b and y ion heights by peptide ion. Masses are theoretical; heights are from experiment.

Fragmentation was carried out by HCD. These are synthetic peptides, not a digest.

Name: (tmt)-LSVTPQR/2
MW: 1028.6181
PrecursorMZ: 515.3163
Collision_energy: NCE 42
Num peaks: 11
175.119 100 y1
303.178 3 y2
343.254 31 b1
344.193 2 y6^2+
400.230 19 y3
430.286 45 b2
501.278 5 y4
529.355 36 b3
600.346 3 y5
630.402 33 b4
687.378 14 y6

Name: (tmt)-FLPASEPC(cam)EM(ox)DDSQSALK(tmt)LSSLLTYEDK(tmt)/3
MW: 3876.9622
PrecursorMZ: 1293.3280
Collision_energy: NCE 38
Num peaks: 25
376.276 85 y1
377.239 100 b1
490.323 96 b2
491.303 25 y2
587.375 5 b3
620.345 15 y3
658.413 20 b4
745.445 11 b5
783.409 16 y4
874.487 31 b6
878.019 10 y11^2+
884.456 20 y5
934.561 5 y12^2+
970.079 7 y13^2+
997.540 16 y6
1013.595 5 y14^2+
1077.625 4 y15^2+
1110.624 5 y7
1121.141 17 y16^2+
1131.571 3 b8
1178.654 7 y17^2+
1197.656 7 y8
1236.168 6 y18^2+
1284.688 19 y9
1397.773 11 y10

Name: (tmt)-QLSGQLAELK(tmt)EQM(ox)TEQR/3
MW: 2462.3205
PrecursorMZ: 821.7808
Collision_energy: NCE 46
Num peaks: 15
175.119 42 y1
303.178 59 y2
358.229 100 b1
432.220 31 y3
471.313 32 b2
533.268 14 y4
558.345 25 b3
615.366 26 b4
743.425 53 b5
763.969 8 b10^2+
828.490 9 b11^2+
856.509 19 b6
927.546 12 b7
1056.589 14 b8
1169.673 7 b9

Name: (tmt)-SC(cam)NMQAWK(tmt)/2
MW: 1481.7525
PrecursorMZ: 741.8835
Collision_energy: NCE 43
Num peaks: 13
317.202 37 b1
376.276 100 y1
477.233 30 b2
562.355 49 y2
591.276 77 b3
633.392 26 y3
722.316 44 b4
761.451 8 y4
850.375 59 b5
892.491 4 y5
921.412 21 b6
1006.534 3 y6
1107.491 4 b7

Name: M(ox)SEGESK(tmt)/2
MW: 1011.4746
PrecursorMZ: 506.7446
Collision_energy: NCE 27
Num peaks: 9
235.075 73 b2
364.117 44 b3
376.276 41 y1
421.139 10 b4
463.308 100 y2
592.350 21 y3
649.372 88 y4
778.414 24 y5
865.446 12 y6

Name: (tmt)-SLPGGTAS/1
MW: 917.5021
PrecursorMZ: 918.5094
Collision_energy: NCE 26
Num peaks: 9
317.202 14 b1
430.286 100 b2
489.230 50 y6
527.339 3 b3
584.361 7 b4
602.314 13 y7
641.382 10 b5
742.430 21 b6
813.467 31 b7

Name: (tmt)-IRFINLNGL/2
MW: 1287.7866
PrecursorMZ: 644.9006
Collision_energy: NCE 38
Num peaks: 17
132.102 18 y1
189.123 36 y2
303.166 13 y3
343.254 18 b1
380.258 11 b4^2+
437.279 100 b5^2+
493.821 44 b6^2+
499.355 10 b2
550.843 96 b7^2+
579.353 37 b8^2+
646.424 5 b3
759.508 6 b4
873.551 25 b5
946.547 5 y8
986.635 9 b6
1100.678 7 b7
1157.699 2 b8

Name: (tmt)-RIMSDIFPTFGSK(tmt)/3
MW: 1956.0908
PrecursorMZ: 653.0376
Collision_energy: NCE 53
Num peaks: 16
193.639 13 b1^2+
250.181 2 b2^2+
315.702 4 b3^2+
359.218 8 b4^2+
376.276 17 y1
386.271 16 b1
416.731 100 b5^2+
463.308 11 y2
499.355 2 b2
520.329 23 y3
630.396 2 b3
667.398 9 y4
717.428 4 b4
768.445 4 y5
832.455 31 b5
945.539 1 b6

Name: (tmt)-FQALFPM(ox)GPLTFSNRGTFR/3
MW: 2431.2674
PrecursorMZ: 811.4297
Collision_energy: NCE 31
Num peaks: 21
175.119 38 y1
318.682 4 y5^2+
377.239 35 b1
480.257 8 y4
492.754 12 y8^2+
505.297 27 b2
576.334 38 b3
648.346 12 y11^2+
676.857 15 y12^2+
689.418 62 b4
798.901 23 y14^2+
836.487 100 b5
872.435 12 y15^2+
928.977 8 y16^2+
964.496 12 y17^2+
984.501 4 y8
1028.525 19 y18^2+
1080.575 8 b7
1129.585 19 b18^2+
1137.596 19 b8
1352.707 4 y12